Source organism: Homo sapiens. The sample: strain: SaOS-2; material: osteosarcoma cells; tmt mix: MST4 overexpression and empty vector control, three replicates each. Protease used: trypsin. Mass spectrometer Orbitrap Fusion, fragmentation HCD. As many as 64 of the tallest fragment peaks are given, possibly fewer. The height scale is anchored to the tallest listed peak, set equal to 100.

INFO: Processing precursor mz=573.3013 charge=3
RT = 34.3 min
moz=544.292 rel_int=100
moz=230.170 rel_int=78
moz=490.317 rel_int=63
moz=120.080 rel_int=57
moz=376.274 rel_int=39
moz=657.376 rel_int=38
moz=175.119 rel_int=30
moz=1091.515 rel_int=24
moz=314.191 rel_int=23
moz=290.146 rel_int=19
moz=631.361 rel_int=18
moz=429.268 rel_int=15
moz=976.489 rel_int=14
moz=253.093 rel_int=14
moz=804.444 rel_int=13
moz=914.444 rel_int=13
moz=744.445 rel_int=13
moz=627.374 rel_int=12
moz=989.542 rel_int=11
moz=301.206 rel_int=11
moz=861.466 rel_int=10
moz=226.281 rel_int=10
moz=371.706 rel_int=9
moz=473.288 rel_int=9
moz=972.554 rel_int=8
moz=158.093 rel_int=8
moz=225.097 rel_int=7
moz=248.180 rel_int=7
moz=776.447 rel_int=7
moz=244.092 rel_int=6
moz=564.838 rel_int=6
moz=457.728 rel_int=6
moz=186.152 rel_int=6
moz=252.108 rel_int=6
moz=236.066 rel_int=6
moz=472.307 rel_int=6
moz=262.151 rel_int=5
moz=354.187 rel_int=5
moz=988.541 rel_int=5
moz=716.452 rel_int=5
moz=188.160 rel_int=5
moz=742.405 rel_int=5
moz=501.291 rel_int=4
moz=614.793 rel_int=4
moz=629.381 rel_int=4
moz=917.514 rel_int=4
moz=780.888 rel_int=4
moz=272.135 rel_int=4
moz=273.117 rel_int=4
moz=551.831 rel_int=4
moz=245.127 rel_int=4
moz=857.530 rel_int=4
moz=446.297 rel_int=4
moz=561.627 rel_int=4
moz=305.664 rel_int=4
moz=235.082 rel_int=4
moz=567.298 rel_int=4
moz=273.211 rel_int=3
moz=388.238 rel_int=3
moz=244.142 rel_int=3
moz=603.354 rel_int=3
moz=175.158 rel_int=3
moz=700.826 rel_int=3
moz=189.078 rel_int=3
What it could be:
1) [TMT6plex]-AQDLFGDDHNK[TMT6plex], very strong
Chemical formula: C69[13C]8H118N18[15N]2O24
Calculated monoisotopic mass: 1716.8837 Da
Protein match: Melanotransferrin (MELTF, P08582)
Measured neutral mass: 1716.882 Da
Order not shown by the fragments: none
What each peak is: imm. F (120.080) | int DH-CO (225.097) | whole tag (230.170) | int QD (244.092) | int HN (252.108) | int DH (253.093) | a1 (273.211) | b1 (301.206) | y3++ (314.191) | y4++ (371.706) | y1 (376.274) | b2 (429.268) | y6++ (457.728) | y2-H2O (472.307) | y2-NH3 (473.288) | y2 (490.317) | b3 (544.292) | p-H2O+++ (567.298) | b9++ (614.793) | y3 (627.374) | a4 (629.381) | b4 (657.376) | y10-NH3++ (700.826) | y4 (742.405) | a5 (776.447) | b5 (804.444) | b6 (861.466) | y6 (914.444) | b7 (976.489) | b8 (1091.515)